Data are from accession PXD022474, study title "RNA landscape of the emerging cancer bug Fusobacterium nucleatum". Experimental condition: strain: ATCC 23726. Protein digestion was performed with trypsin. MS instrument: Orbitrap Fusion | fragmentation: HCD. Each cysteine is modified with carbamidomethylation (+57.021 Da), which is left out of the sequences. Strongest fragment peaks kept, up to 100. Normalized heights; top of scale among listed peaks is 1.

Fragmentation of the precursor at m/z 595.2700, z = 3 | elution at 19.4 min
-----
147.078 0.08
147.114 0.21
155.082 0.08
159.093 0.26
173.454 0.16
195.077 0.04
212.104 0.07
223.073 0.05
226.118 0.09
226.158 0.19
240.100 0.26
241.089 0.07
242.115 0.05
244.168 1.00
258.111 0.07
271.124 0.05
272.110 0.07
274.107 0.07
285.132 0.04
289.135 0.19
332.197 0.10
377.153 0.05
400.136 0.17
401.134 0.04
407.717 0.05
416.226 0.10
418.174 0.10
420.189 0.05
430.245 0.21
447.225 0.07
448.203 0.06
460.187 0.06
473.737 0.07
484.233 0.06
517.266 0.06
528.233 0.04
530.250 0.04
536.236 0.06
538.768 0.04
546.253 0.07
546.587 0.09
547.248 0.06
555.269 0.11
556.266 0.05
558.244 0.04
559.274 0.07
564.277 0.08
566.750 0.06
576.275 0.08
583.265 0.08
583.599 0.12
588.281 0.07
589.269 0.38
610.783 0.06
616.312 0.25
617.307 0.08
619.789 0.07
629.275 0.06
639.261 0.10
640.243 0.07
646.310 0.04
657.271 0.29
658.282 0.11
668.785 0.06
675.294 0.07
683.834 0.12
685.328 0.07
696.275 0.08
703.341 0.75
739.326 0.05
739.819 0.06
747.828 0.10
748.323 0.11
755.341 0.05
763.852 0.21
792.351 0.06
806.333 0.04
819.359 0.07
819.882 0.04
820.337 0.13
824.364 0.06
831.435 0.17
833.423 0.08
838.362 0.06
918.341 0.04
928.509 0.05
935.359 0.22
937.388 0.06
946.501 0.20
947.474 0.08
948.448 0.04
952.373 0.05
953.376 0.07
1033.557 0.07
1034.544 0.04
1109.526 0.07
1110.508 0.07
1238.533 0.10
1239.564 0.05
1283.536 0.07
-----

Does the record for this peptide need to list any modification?
Nope.

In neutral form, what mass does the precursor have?
From (m/z − 1.00728) × 3 we get 1782.788 Da.

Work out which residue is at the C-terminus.
It is lysine (K).

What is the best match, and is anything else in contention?
EQCKEYDKSGEWPK [almost certain]

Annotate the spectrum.
  147.11 y1
  159.09 W immonium
  226.16 y2-H2O
  240.10 b2-H2O
  244.17 y2
  258.11 b2
  289.14 int. CK
  400.14 b3-H2O
  416.23 y7 2+
  418.17 int. CKE
  430.25 y3
  460.19 int. SGEW
  473.74 y8 2+
  528.23 b4-H2O
  536.24 int. KEYD
  546.25 y9-H2O 2+
  555.27 y9 2+
  589.27 prec-H2O 3+
  610.78 y10-H2O 2+
  616.31 y5
  619.79 y10 2+
  657.27 b5-H2O
  668.79 b11-H2O 2+
  683.83 y11 2+
  685.33 y6-H2O
  703.34 y6
  755.34 y12-NH3 2+
  763.85 y12 2+
  819.36 b13 2+
  820.34 b6-H2O
  831.44 y7
  935.36 b7-H2O
  953.38 b7
  1109.53 y9

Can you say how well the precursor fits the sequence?
That is an error of -0.1 ppm, since the calculated m/z is 595.2700.